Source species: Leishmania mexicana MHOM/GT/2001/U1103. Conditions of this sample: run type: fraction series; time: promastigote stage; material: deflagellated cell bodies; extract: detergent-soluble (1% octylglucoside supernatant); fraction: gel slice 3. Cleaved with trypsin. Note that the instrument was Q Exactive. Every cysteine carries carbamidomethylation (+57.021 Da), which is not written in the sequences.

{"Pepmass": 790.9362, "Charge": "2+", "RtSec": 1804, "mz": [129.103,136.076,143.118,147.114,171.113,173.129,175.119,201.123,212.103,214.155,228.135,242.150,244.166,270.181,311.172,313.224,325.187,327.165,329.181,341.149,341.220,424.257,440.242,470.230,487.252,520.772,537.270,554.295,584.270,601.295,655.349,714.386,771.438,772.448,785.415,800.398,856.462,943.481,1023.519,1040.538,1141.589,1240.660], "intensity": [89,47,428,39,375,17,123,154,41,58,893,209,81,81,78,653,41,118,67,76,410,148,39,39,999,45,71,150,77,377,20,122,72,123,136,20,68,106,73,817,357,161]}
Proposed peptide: VAGIVTPSAALNPNEK
Reliability: very high
Modifications: none | Precursor mass error: +0.6 ppm | Protein: Uncharacterized protein (LMXM_31_0950, E9B2L9)
Assigned peaks: 487.252: y4, 228.135: b3, 1040.538: y10, 313.224: a4, 143.118: a2, 341.220: b4, 601.295: y5, 171.113: b2, 1141.589: y11, 242.150: internal AGI, 1240.660: y12, 201.123: internal VT, 554.295: internal PSAALN, 785.415: y7, 714.386: y6, 327.165: internal PSAA, 943.481: y9, 129.103: y1-H2O, 270.181: internal GIV, 584.270: y5-NH3, 341.149: internal PNE, 1023.519: y10-NH3, 856.462: y8, 520.772: y10++, 325.187: internal LNP, 212.103: internal NP, 470.230: y4-NH3, 147.114: y1, 173.129: internal VT-CO